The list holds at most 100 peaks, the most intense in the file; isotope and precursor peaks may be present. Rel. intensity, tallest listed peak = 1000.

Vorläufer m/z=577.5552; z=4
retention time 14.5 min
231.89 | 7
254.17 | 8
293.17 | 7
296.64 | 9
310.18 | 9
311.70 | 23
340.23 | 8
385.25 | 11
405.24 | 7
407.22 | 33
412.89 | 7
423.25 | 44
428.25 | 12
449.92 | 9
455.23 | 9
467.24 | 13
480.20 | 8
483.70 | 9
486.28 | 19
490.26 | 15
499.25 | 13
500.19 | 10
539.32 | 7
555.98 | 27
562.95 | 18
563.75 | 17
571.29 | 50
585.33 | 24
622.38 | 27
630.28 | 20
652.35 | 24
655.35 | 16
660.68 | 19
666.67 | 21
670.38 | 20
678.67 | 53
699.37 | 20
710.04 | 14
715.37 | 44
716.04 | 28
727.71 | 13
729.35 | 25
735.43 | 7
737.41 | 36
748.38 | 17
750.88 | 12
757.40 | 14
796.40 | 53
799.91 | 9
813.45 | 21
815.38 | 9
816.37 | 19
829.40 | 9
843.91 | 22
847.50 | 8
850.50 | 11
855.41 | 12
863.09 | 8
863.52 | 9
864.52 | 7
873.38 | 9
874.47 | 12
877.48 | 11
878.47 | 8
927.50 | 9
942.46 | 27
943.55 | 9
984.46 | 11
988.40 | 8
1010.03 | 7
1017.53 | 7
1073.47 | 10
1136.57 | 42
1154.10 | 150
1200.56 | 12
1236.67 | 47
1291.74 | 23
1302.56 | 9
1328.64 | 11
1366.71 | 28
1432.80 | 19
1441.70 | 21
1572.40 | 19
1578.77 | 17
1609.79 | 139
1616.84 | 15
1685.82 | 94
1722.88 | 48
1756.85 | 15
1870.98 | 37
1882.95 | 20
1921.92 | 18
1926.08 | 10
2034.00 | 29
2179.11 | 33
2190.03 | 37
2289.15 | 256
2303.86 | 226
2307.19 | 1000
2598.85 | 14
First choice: KKQAELDEEEKEIDAKLKY 99%
Modifications: none
Formula: C101H167N25O36
Monoisotopic mass: 2306.2006 Da
Intensity explained: 55%
Bond coverage: 15 of 18
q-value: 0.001
Source protein: Protein bassoon (Bsn, O88778)
Location: 2954-2972
Neutral mass: 2306.192 Da
Residues whose order the peaks leave open: K2-Q3, A4-E5, K18-Y19
What each peak is: y2 at 310.18, y3 at 423.25, y5 at 622.38, y5 2+ at 311.70, y6 at 737.41, y7 at 850.50, y8 2+ at 490.26, y10 at 1236.67, y10 3+ at 412.89, y13 at 1609.79, y14 at 1722.88, y18 at 2179.11, b3 at 385.25, b5 at 585.33, b5 2+ at 293.17, b7 at 813.45, b7 2+ at 407.22, b8 at 942.46, b10 at 1200.56, b11 at 1328.64, b12 2+ at 729.35, b14 at 1685.82, b15 at 1756.85, b17 3+ at 666.67, y3-H2O at 405.24, y17-NH3 at 2034.00, y17-NH3 2+ at 1017.53, b7-NH3 at 796.40, p 2+ at 1154.10, p at 2307.19

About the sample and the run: Organism of origin: Rattus norvegicus. Recorded for this sample: material: striatal slice releasate; extract: C18 microbead capture. The workflow contained no protease digestion step. MS used: timsTOF Pro 2.